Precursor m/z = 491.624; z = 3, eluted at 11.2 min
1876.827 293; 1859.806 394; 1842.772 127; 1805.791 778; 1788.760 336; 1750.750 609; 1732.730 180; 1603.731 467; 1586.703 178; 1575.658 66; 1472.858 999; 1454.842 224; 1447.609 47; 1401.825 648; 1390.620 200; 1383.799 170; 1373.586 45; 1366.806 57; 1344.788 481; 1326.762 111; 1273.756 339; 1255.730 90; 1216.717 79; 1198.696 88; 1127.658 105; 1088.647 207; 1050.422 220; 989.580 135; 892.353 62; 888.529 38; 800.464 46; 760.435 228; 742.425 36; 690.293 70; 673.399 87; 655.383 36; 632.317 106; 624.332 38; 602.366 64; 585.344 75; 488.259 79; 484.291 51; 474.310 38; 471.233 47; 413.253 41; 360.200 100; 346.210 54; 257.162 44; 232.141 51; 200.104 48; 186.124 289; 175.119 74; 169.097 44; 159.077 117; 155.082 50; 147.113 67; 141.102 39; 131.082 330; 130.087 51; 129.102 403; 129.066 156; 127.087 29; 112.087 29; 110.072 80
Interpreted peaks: y1 +K 147.113 | y3 +AQ 346.210 | y4 +K 474.310 | y5 +Q 602.366 | y6 +A 673.399 | y7 +S 760.435 | y8 +K 888.529 | y9 +T 989.580 | y10 +V 1088.647 | y12 +GK 1273.756 | y13 +A 1344.788 | y14 +G 1401.825 | b2 +AG 129.066 | b3 +A 200.104 | b6 +GKV 484.291 | b7 +T 585.344 | b9 +KS 800.464 | b12 +AQK 1127.658 | b13 +A 1198.696 | b14 +Q 1326.762 | y1-18 129.102 | y1-17 130.087 | y2-18 257.162 | y7-18 742.425 | y14-18 1383.799 | precursor 1472.858
Match: AGAGKVTKSAQKAQK - 0.99
Modifications: none | Molecular formula: C62H113N21O20 | Calculated mass: 1471.8471 Da | Matched intensity: 44% | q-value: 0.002 | Observed mass: 1471.850 Da

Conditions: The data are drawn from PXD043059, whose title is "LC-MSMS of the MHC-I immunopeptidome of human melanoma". The material is from Homo sapiens. Experimental condition: extract: MHC class I immunoprecipitated peptides. The samples were not digested with a protease. Instrument | orbitrap.